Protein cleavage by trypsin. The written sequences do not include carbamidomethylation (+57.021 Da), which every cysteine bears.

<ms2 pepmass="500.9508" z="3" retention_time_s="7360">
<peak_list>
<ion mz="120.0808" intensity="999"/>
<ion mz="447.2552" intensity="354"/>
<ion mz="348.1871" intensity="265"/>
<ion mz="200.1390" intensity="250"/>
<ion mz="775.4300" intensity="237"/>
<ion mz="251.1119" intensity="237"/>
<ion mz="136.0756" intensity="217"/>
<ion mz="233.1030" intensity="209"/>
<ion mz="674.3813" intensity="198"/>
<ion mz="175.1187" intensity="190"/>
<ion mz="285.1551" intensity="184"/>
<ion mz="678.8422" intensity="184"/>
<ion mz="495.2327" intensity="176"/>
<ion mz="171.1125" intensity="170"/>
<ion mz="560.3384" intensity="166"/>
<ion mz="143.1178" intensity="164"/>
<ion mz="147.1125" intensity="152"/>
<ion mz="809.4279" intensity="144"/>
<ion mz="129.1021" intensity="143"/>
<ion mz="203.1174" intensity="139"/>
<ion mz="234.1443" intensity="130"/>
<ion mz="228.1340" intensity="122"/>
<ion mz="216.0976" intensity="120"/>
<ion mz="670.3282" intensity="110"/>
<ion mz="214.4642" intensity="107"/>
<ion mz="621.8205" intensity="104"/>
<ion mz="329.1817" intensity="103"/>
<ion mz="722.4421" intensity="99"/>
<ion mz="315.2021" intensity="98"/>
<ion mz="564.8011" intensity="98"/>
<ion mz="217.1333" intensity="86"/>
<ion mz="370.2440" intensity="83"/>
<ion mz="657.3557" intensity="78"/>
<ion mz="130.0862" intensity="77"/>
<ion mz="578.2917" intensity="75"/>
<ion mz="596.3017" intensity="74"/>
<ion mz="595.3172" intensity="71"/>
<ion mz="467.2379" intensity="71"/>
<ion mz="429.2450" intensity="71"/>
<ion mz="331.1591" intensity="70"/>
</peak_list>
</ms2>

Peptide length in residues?
The peptide is 15 residues long.

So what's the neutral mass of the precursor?
That works out to 1499.831 Da: (m/z − 1.00728) × 3.

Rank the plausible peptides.
VANIGGTITNIVNSK
Confidence: high, 99%

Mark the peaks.
y4 at 447.2552; y3 at 348.1871; y7 at 775.4300; y6 at 674.3813; b3 at 285.1551; b2 at 171.1125; y5 at 560.3384; a2 at 143.1178; y1 at 147.1125; y1-H2O at 129.1021; y2 at 234.1443; internal-IGG at 228.1340; internal-GGT at 216.0976; y6-NH3^2+ at 329.1817; y6-NH3 at 657.3557; y1-NH3 at 130.0862; b7-NH3 at 596.3017; b7-H2O at 595.3172; y4-H2O at 429.2450; y3-NH3 at 331.1591

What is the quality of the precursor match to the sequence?
Expected m/z 500.9509; deviation -0.1 ppm.

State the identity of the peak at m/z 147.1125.
The signal at m/z 147.1125 corresponds to y1, namely the last residue (K), charge 1+.

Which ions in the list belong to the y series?
y1, y2, y3, y4, y5, y6 and y7.